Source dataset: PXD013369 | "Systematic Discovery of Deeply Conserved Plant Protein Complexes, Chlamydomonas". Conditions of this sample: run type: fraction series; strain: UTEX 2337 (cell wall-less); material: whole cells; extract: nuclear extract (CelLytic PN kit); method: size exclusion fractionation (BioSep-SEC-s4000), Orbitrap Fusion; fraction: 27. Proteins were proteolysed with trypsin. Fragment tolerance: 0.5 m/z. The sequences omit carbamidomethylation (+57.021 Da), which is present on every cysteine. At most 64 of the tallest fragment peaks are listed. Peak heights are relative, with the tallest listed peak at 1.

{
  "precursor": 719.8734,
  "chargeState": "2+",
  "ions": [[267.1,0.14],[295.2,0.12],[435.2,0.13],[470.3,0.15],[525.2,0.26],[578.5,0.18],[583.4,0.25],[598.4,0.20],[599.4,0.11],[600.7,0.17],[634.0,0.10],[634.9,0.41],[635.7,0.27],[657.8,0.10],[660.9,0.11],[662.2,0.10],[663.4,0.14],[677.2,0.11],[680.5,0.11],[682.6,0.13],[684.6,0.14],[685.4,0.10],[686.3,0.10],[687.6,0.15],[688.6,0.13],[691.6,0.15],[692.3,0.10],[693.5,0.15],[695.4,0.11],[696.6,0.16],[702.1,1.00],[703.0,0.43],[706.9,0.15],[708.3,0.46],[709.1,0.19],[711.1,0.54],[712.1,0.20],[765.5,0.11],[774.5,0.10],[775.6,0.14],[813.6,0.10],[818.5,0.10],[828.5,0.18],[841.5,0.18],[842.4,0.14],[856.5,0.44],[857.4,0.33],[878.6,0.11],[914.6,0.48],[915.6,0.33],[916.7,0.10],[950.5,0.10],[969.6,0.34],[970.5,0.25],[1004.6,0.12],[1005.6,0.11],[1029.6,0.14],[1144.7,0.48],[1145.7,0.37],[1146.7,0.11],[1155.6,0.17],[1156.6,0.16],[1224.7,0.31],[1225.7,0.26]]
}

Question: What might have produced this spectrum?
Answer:
1) AVLWLEEYLM[Oxidation]R, probability 0.99

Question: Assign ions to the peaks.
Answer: 435.2 [y3] | 470.3 [b4] | 578.5 [y8^2] | 583.4 [b5] | 598.4 [y4] | 634.9 [y9^2] | 684.6 [y10^2] | 711.1 [precursor-H2O^2] | 841.5 [b7] | 856.5 [y6] | 969.6 [y7] | 970.5 [y7 13C] | 1004.6 [b8] | 1155.6 [y8]

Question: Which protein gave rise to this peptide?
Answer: ABC transporter domain-containing protein (CHLRE_01g034950v5, A0A2K3E754), residues 373 to 383.